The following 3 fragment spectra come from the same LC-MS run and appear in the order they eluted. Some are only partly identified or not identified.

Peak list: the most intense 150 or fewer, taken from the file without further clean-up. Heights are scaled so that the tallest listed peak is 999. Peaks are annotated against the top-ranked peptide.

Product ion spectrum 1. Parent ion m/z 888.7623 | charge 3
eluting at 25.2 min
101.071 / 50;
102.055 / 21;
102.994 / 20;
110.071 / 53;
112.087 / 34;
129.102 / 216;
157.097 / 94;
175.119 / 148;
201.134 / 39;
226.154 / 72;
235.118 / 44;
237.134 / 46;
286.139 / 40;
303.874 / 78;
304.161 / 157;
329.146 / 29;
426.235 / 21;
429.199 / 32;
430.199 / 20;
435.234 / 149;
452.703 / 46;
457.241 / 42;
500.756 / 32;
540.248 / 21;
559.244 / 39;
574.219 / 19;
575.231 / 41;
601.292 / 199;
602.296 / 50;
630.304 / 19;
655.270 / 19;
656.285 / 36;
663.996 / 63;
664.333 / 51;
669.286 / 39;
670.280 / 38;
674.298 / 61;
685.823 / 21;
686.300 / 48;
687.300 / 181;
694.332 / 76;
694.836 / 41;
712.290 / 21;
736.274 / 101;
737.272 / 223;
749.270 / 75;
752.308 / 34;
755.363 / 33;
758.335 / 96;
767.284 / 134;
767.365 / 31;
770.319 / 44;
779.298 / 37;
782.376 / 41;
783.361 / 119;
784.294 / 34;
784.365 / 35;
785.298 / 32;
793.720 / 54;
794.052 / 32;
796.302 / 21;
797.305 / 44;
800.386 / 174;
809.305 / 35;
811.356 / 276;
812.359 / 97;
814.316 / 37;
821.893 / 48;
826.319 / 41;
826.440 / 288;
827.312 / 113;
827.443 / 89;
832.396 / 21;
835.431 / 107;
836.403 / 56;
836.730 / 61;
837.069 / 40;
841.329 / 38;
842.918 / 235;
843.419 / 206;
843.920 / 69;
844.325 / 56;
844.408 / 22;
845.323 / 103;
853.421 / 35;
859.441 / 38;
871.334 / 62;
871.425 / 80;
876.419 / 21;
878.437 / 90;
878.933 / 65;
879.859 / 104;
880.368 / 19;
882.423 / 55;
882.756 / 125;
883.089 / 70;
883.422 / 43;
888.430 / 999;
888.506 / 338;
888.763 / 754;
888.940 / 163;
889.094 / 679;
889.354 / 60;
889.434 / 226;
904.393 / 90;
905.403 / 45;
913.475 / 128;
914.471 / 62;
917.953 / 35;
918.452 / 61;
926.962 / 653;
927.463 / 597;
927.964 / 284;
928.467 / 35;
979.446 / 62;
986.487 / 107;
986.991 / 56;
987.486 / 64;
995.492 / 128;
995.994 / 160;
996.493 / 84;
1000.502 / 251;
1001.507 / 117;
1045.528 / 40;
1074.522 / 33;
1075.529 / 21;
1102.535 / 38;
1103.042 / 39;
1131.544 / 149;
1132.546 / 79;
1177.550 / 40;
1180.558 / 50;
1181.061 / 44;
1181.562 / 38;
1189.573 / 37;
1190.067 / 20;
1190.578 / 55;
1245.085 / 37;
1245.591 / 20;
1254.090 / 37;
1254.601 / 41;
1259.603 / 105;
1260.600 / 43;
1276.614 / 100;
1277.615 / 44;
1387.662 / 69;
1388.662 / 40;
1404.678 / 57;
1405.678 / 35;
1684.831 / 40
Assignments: 175.119 = y_1; 304.161 = y_2; 601.292 = y_5; 826.440 = y_7; 913.475 = y_8; 457.241 = y_8++; 1000.502 = y_9; 500.756 = y_9++; 1131.544 = y_10; 1259.603 = y_11; 630.304 = y_11++; 1387.662 = y_12; 694.332 = y_12++; 1684.831 = y_15; 842.918 = y_15++; 878.437 = y_16++; 926.962 = y_17++; 995.492 = y_18++; 1102.535 = y_20++; 1189.573 = y_22++; 1254.090 = y_23++; 836.403 = y_23+++; 157.097 = b_2; 286.139 = b_3; 575.231 = b_6; 674.298 = b_7; 811.356 = b_8; 979.446 = b_10; 1177.550 = b_12; 1276.614 = b_13; 1404.678 = b_14; 832.396 = b_16++; 1180.558 = b_23++; 1245.085 = b_24++; 685.823 = y_12-NH3++; 917.953 = y_17-H2O++; 918.452 = y_17-NH3++; 986.487 = y_18-H2O++; 656.285 = b_7-H2O; 129.102 = a_2; 783.361 = a_8; 882.423 = precursor-H2O+++; 882.756 = precursor-NH3+++; 888.430 = precursor+++; 226.154 = internal PK; 235.118 = internal HP; 237.134 = internal VH; 426.235 = internal PTVQ; 101.071 = imm. Q; 102.055 = imm. E; 110.071 = imm. H; 112.087 = imm. R-NH3; 602.296 = y_5 isotope; 694.836 = y_12++ isotope; 784.365 = a_8 isotope; 812.359 = b_8 isotope; 827.443 = y_7 isotope; 836.730 = y_23+++ isotope; 837.069 = y_23+++ 2nd isotope; 843.419 = y_15++ isotope; 843.920 = y_15++ 2nd isotope; 878.933 = y_16++ isotope; 883.089 = precursor-NH3+++ isotope; 883.422 = precursor-NH3+++ 2nd isotope; 888.763 = precursor+++ isotope; 889.094 = precursor+++ 2nd isotope; 889.434 = precursor+++ 3rd isotope; 914.471 = y_8 isotope; 927.463 = y_17++ isotope; 927.964 = y_17++ 2nd isotope; 928.467 = y_17++ 3rd isotope; 986.991 = y_18-H2O++ isotope; 987.486 = y_18-H2O++ 2nd isotope; 995.994 = y_18++ isotope; 996.493 = y_18++ 2nd isotope; 1001.507 = y_9 isotope; 1103.042 = y_20++ isotope; 1132.546 = y_10 isotope; 1181.061 = b_23++ isotope; 1181.562 = b_23++ 2nd isotope; 1190.067 = y_22++ isotope; 1190.578 = y_22++ 2nd isotope; 1245.591 = b_24++ isotope; 1254.601 = y_23++ isotope; 1260.600 = y_11 isotope; 1277.615 = b_13 isotope; 1388.662 = y_12 isotope; 1405.678 = b_14 isotope
Top candidate: GVESSDVHPAPTVQQMSSPKPAEER as its M+1 isotope
Est. probability: 99%

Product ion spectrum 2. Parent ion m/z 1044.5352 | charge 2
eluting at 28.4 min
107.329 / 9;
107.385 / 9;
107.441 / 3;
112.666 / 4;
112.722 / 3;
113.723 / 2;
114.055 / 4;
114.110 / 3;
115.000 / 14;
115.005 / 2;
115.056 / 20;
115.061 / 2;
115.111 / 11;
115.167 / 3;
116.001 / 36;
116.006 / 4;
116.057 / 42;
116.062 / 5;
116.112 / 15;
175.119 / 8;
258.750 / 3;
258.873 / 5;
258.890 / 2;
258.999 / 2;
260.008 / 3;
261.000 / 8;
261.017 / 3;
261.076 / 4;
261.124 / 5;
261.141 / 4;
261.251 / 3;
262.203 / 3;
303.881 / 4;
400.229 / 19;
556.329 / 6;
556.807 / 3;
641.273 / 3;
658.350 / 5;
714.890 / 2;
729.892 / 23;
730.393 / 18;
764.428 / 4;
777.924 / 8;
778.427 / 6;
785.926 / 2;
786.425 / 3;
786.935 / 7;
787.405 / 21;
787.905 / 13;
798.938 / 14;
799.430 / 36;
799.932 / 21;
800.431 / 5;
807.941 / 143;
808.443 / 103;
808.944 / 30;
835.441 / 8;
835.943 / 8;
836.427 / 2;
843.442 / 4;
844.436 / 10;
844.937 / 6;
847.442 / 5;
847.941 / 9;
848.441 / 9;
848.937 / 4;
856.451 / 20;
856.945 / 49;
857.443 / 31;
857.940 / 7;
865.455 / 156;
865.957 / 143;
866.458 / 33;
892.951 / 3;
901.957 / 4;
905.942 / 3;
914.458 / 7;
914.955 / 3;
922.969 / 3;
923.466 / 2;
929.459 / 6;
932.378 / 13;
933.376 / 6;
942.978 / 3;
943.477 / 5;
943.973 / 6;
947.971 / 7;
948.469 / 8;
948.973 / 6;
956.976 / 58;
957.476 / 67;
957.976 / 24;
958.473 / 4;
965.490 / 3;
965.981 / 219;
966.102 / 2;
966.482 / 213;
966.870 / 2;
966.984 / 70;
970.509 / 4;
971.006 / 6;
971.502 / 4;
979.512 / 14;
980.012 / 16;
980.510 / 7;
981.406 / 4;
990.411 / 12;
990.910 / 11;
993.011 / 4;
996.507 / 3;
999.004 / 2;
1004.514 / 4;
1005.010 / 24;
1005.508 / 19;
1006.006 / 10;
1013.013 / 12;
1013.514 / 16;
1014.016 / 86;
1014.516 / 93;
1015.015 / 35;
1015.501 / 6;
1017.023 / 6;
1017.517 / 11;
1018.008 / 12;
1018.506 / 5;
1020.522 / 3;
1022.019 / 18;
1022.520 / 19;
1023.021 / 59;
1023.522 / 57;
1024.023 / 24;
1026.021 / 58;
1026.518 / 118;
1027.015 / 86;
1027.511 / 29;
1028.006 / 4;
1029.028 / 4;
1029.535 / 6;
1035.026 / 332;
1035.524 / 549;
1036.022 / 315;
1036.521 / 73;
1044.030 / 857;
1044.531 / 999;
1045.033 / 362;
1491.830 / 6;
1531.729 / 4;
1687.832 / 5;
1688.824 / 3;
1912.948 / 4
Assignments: 175.119 = y_1; 400.229 = y_3; 556.329 = y_4; 658.350 = y_11++; 714.890 = y_12++; 764.428 = y_13++; 807.941 = y_14++; 865.455 = y_15++; 922.969 = y_16++; 979.512 = y_17++; 1531.729 = b_14; 1687.832 = b_15; 892.951 = b_16++; 1912.948 = b_17; 956.976 = b_17++; 556.807 = y_9-H2O++; 798.938 = y_14-H2O++; 799.430 = y_14-NH3++; 856.451 = y_15-H2O++; 856.945 = y_15-NH3++; 914.458 = y_16-NH3++; 970.509 = y_17-H2O++; 971.006 = y_17-NH3++; 641.273 = b_6-H2O; 947.971 = b_17-H2O++; 1035.026 = precursor-H2O++; 1035.524 = precursor-NH3++; 1044.030 = precursor++; 261.124 = internal PY; 799.932 = y_14-NH3++ isotope; 800.431 = y_14-NH3++ 2nd isotope; 808.443 = y_14++ isotope; 808.944 = y_14++ 2nd isotope; 857.443 = y_15-NH3++ isotope; 857.940 = y_15-NH3++ 2nd isotope; 865.957 = y_15++ isotope; 866.458 = y_15++ 2nd isotope; 914.955 = y_16-NH3++ isotope; 923.466 = y_16++ isotope; 948.469 = b_17-H2O++ isotope; 948.973 = b_17-H2O++ 2nd isotope; 957.476 = b_17++ isotope; 957.976 = b_17++ 2nd isotope; 958.473 = b_17++ 3rd isotope; 971.502 = y_17-NH3++ isotope; 980.012 = y_17++ isotope; 980.510 = y_17++ 2nd isotope; 1036.022 = precursor-NH3++ isotope; 1036.521 = precursor-NH3++ 2nd isotope; 1044.531 = precursor++ isotope; 1045.033 = precursor++ 2nd isotope; 1688.824 = b_15 isotope
Top candidate: EIDDSVLGQTGPYRRPQR as its M+1 isotope
Est. probability: 75%

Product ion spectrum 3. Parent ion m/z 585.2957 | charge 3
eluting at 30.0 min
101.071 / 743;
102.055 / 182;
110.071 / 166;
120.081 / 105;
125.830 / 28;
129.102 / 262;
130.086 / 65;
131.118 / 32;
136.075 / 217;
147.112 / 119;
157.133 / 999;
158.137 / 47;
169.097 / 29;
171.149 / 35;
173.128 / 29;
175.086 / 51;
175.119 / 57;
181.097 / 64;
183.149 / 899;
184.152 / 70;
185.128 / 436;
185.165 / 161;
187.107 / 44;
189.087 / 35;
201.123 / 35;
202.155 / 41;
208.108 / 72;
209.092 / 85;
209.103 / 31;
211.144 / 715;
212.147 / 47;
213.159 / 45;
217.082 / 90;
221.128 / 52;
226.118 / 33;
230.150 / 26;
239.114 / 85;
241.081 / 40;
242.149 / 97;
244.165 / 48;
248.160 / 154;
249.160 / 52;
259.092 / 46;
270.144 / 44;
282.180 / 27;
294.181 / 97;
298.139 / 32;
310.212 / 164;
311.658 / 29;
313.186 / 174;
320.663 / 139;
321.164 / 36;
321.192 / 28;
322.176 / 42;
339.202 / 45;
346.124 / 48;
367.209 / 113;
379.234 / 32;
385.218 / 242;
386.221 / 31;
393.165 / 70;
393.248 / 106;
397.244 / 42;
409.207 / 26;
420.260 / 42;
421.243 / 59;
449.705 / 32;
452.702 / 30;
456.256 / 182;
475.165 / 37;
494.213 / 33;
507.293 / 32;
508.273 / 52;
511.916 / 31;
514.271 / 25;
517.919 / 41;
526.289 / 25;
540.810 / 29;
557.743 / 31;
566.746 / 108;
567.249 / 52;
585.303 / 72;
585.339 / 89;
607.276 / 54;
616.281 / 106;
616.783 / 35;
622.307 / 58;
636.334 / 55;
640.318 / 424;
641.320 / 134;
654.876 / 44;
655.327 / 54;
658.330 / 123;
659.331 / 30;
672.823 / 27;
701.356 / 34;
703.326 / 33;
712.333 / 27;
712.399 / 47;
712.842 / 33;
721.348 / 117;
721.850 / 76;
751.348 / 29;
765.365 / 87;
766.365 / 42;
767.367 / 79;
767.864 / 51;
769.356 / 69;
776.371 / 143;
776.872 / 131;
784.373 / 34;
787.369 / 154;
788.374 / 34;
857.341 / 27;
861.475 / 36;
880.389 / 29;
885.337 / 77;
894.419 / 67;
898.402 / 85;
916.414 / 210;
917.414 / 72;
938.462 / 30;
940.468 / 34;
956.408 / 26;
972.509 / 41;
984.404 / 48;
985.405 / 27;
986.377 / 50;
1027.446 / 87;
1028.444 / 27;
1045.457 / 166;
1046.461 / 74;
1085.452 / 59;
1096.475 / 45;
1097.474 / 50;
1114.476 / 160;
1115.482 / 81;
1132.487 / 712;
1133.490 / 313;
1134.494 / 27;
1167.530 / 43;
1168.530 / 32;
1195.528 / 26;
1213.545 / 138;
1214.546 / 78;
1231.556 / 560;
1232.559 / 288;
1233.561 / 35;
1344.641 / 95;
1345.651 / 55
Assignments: 147.112 = y_1; 248.160 = y_2; 385.218 = y_3; 456.256 = y_4; 658.330 = y_5; 787.369 = y_6; 916.414 = y_7; 1045.457 = y_8; 1132.487 = y_9; 566.746 = y_9++; 1231.556 = y_10; 616.281 = y_10++; 1344.641 = y_11; 672.823 = y_11++; 721.348 = y_12++; 185.128 = b_2; 313.186 = b_3; 129.102 = y_1-H2O; 130.086 = y_1-NH3; 230.150 = y_2-H2O; 367.209 = y_3-H2O; 640.318 = y_5-H2O; 320.663 = y_5-H2O++; 769.356 = y_6-H2O; 898.402 = y_7-H2O; 449.705 = y_7-H2O++; 1027.446 = y_8-H2O; 1114.476 = y_9-H2O; 557.743 = y_9-H2O++; 1213.545 = y_10-H2O; 607.276 = y_10-H2O++; 712.842 = y_12-NH3++; 776.371 = y_13-H2O++; 157.133 = a_2; 169.097 = internal VS-H2O; 183.149 = internal PI-CO; 185.165 = internal IV-CO; 187.107 = internal VS; 189.087 = internal SE-CO; 209.103 = internal AH; 211.144 = internal PI; 213.159 = internal IV; 217.082 = internal SE; 226.118 = internal QP; 239.114 = internal HT; 241.081 = internal EE-H2O; 242.149 = internal LQ; 259.092 = internal EE; 310.212 = internal PIV; 339.202 = internal LQP; 346.124 = internal SEE; 397.244 = internal PIVS; 475.165 = internal SEEE; 526.289 = internal PIVSE; 655.327 = internal PIVSEE; 101.071 = imm. Q; 102.055 = imm. E; 110.071 = imm. H; 158.137 = a_2 isotope; 184.152 = internal PI-CO isotope; 212.147 = internal PI isotope; 321.164 = y_5-H2O++ isotope; 386.221 = y_3 isotope; 567.249 = y_9++ isotope; 616.783 = y_10++ isotope; 641.320 = y_5-H2O isotope; 659.331 = y_5 isotope; 721.850 = y_12++ isotope; 776.872 = y_13-H2O++ isotope; 788.374 = y_6 isotope; 917.414 = y_7 isotope; 1028.444 = y_8-H2O isotope; 1046.461 = y_8 isotope; 1115.482 = y_9-H2O isotope; 1133.490 = y_9 isotope; 1134.494 = y_9 2nd isotope; 1214.546 = y_10-H2O isotope; 1232.559 = y_10 isotope; 1233.561 = y_10 2nd isotope; 1345.651 = y_11 isotope
Top candidate: ALQPIVSEEEW(ox)AHTK
Est. probability: 90%

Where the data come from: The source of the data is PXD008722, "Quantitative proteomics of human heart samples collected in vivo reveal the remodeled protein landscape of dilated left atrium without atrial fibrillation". The origin of the sample is Homo sapiens. The sample: material: right atrium biopsy; clinical group: mitral valve regurgitation; fraction: 11. Proteins were subjected to digestion with trypsin. The measurements used Q Exactive as the mass spectrometer and HCD for fragmentation.